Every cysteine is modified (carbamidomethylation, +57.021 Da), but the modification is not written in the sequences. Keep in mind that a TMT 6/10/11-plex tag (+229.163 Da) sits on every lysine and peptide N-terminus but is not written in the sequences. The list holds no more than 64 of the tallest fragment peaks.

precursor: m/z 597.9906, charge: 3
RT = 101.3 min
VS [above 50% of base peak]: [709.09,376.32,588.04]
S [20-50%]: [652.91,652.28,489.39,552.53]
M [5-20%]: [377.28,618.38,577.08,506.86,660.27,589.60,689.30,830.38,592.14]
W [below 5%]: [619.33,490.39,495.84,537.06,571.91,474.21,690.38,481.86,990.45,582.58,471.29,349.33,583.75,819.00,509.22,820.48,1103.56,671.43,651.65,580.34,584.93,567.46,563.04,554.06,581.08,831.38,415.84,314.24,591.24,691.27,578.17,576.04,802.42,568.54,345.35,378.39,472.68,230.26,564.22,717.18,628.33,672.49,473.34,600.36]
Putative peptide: EGDDAICLAELK, probability 99%
Elemental formula: C71[13C]8H132N16[15N]2O26S; Monoisotopic mass: 1790.9490 Da; Precursor error: +0.5 ppm; Matched intensity: 72%; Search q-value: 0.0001
Interpreted peaks:
mz,ion
376.32,y1
377.28,y1 isotope
471.29,y2-H2O
481.86,y6 2+
489.39,y2
490.39,y2 isotope
495.84,b7 2+
552.53,b8 2+
588.04,b9 2+
592.14,precursor-H2O 3+
618.38,y3
619.33,y3 isotope
652.28,b10 2+
709.09,b11 2+
830.38,b6
831.38,b6 isotope
990.45,b7
1103.56,b8

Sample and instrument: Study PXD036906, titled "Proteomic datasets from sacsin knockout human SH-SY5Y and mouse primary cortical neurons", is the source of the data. The sample derives from Mus musculus. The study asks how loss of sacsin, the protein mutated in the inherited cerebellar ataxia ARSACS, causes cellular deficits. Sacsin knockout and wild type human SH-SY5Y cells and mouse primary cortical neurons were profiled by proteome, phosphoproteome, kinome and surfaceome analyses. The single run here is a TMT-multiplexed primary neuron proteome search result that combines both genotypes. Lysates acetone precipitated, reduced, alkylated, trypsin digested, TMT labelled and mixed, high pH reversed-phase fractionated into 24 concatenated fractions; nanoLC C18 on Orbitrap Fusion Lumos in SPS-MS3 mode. Digestion was done with trypsin. Acquired with CID fragmentation. The fragment scans are low resolution (about ±0.5 m/z).